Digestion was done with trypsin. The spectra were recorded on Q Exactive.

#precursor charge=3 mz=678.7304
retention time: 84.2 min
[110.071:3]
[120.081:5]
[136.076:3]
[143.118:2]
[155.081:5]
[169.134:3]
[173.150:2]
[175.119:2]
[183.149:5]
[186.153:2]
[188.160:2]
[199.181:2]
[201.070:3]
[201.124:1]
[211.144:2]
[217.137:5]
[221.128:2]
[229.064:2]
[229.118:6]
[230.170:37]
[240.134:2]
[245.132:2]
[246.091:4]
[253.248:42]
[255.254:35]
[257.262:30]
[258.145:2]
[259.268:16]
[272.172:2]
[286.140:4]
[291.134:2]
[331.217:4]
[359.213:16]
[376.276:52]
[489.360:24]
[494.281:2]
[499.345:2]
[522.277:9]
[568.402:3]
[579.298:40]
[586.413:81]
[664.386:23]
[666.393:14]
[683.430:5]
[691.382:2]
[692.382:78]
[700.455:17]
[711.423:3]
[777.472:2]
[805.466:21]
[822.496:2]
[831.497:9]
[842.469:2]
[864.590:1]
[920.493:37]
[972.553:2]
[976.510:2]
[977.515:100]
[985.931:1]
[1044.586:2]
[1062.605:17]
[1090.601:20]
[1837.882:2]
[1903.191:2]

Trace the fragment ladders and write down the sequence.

The neutral mass is 2033.169 Da for the 3+ precursor at m/z 678.7304.

The y ions, taken from the C-terminus, build up from water plus a proton (19.018):
y1 376.276: +357.258 = K(+229.16)
y2 489.360: +113.084 = L/I
y3 586.413: +97.053 = P
y4 700.455: +114.042 = N
y5 831.497: +131.042 = M
Last y -> MH+ (whole peptide): 1202.68 = an unresolved gap

The b ions, taken from the N-terminus, build up from a proton (1.007):
b1 359.213: +358.206 = E with the terminal +229.16
b2 522.277: +163.064 = Y
b3 579.298: +57.021 = G
b4 692.382: +113.084 = L/I
b5 805.466: +113.084 = L/I
b6 920.493: +115.027 = D
b7 977.515: +57.022 = G
b8 1090.601: +113.086 = L/I

Across the two ladders, b 1090.601 to the complement of y 831.497: 113.09 = L/I

The peptide [+229.1629]-EYGLIDGIIMNPLK[+229.1629] is the match, with a theoretical mass of 2033.164 Da. The masses do not tell L from I, so that choice is not read from the ladders.

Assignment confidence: very strong, 99%
Matched peaks:
136.076 → immonium Y
183.149 → internal PL-CO
201.124 → internal ID-CO
211.144 → internal PL
217.137 → internal IM-CO
229.118 → internal ID
230.170 → intact tag
245.132 → internal IM
246.091 → internal MN
286.140 → internal IDG
331.217 → a1
359.213 → b1
376.276 → y1
489.360 → y2
494.281 → a2
522.277 → b2
568.402 → y3-H2O
579.298 → b3
586.413 → y3
664.386 → a4
683.430 → y4-NH3
692.382 → b4
700.455 → y4
777.472 → a5
805.466 → b5
831.497 → y5
920.493 → b6
977.515 → b7
1062.605 → a8
1090.601 → b8